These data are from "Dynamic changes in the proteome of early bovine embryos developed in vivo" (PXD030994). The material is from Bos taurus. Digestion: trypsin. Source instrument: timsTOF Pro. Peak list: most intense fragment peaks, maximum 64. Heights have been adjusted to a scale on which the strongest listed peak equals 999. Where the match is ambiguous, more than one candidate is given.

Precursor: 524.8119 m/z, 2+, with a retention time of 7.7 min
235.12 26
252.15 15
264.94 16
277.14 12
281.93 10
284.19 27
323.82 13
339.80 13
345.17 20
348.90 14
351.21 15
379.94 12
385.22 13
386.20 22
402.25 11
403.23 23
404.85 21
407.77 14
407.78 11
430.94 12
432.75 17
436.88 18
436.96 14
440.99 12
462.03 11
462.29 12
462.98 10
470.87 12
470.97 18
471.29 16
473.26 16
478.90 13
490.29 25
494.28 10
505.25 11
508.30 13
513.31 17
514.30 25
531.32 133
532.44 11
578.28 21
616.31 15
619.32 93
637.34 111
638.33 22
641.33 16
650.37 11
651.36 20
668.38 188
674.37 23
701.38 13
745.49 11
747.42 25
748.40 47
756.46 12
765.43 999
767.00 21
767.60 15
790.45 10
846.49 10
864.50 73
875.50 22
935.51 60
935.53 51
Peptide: LAVPHRVEK (99%)
Chemical formula: C47H81N15O12
Calculated monoisotopic mass: 1047.6189 Da
Error: -9.2 ppm
Intensity explained: 67%
Bonds covered: 5 of 8
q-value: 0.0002
Protein match: Transducin-like enhancer protein 6 (TLE6, A0AAA9ST08)
Residues: 303-311
Precursor neutral mass: 1047.609 Da
Stretches of unproven order: R6-K9
Fragment annotation: 531.32 (y4), 668.38 (y5 +H), 765.43 (y6 +P), 864.50 (y7 +V), 432.75 (y7++), 935.53 (y8 +A), 284.19 (b3 +LAV), 513.31 (y4-H2O), 514.30 (y4-NH3), 650.37 (y5-H2O), 651.36 (y5-NH3), 747.42 (y6-H2O), 748.40 (y6-NH3), 846.49 (y7-H2O), 235.12 (int PH), 619.32 (int PHRVE)